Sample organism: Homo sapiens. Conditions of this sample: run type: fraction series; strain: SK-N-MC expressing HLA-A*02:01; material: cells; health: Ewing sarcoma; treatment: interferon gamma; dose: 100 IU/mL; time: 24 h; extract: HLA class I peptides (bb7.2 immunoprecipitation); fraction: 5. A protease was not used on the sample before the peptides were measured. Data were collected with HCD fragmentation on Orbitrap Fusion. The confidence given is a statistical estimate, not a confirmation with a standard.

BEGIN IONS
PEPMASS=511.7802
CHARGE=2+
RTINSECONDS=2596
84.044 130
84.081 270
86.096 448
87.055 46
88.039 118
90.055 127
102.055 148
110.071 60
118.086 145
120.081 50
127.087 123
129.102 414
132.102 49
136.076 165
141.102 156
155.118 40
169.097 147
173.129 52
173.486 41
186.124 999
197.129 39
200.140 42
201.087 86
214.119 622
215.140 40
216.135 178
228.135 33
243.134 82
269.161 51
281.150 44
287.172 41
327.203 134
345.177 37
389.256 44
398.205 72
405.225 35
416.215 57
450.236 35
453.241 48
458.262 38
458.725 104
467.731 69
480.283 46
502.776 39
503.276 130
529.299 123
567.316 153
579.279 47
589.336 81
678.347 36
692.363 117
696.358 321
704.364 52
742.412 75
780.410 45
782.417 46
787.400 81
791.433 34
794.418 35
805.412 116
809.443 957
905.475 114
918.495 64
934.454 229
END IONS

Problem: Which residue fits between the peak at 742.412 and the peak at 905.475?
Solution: The separation is 163.063, consistent with tyrosine (Y) at residue mass 163.063.

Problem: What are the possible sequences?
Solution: NVIESKAYV
Match probability: 0.99

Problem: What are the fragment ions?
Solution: 84.044 (E-18 immonium) | 84.081 (K-17 immonium) | 86.096 (L/I immonium) | 87.055 (a1) | 102.055 (E immonium) | 118.086 (y1) | 136.076 (Y immonium) | 186.124 (a2) | 200.140 (internal-KA) | 214.119 (b2) | 215.140 (internal-IE-28) | 216.135 (internal-SK) | 243.134 (internal-IE) | 269.161 (internal-SKA-18) | 281.150 (y2) | 287.172 (internal-SKA) | 327.203 (b3) | 345.177 (internal-ESK) | 405.225 (y7^2) | 416.215 (internal-ESKA) | 450.236 (internal-SKAY) | 453.241 (b8^2) | 458.262 (internal-IESK) | 480.283 (y4) | 502.776 (precursor-18^2) | 567.316 (y5) | 678.347 (y6-18) | 696.358 (y6) | 742.412 (b7) | 791.433 (y7-18) | 809.443 (y7) | 905.475 (b8)